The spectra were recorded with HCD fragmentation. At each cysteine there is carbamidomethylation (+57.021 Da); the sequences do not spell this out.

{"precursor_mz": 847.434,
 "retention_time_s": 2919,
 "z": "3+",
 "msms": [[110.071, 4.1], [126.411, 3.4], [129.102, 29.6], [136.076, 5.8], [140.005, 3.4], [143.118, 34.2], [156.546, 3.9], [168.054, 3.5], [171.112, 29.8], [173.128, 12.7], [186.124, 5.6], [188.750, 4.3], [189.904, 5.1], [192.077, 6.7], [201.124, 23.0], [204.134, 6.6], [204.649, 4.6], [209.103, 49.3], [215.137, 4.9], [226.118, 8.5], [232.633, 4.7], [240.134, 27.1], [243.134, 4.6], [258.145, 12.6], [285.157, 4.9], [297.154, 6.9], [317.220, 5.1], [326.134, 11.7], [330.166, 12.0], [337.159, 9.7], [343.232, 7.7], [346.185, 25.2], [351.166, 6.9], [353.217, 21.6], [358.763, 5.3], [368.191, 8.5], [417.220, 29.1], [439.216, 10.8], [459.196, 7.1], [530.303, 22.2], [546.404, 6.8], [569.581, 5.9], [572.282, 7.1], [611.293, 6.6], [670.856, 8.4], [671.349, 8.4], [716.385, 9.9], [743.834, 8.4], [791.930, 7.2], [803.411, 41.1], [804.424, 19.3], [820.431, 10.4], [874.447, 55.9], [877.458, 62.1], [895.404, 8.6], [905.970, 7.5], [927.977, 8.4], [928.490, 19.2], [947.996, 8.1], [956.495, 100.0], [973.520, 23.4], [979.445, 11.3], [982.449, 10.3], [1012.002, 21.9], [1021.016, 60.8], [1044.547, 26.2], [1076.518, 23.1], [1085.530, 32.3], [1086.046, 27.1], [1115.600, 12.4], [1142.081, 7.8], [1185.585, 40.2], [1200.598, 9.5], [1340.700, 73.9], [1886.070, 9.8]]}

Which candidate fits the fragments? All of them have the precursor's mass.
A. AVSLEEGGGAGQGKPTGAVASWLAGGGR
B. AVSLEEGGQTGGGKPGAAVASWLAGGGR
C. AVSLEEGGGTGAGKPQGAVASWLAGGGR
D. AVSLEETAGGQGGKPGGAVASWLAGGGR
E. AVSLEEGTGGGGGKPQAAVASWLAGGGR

AVSLEEGTGGGGGKPQAAVASWLAGGGR, choice E. Matched b and y ions by option: 16 for A, 17 for B, 18 for C, 16 for D and 23 for E.

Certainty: almost certain
Interpreted peaks: a2 = 143.118, b2 = 171.112, internal SL-CO = 173.128, internal GK = 186.124, internal SL = 201.124, internal LE-CO = 215.137, internal PQ = 226.118, b3-H2O = 240.134, internal LE = 243.134, b3 = 258.145, internal PQA = 297.154, internal SLE = 330.166, y4 = 346.185, b4-H2O = 353.217, internal PQAA = 368.191, y5 = 417.220, y6 = 530.303, b6-H2O = 611.293, y14 2+ = 670.856, y7 = 716.385, y17 2+ = 791.930, y8 = 803.411, y18 2+ = 820.431, y9 = 874.447, y20 2+ = 877.458, y21 2+ = 927.977, y22-NH3 2+ = 947.996, y22 2+ = 956.495, y10 = 973.520, y23-H2O 2+ = 1012.002, y23 2+ = 1021.016, y11 = 1044.547, y24-H2O 2+ = 1076.518, y24 2+ = 1085.530, y12 = 1115.600, y25 2+ = 1142.081, y26 2+ = 1185.585, b14 = 1200.598, y14 = 1340.700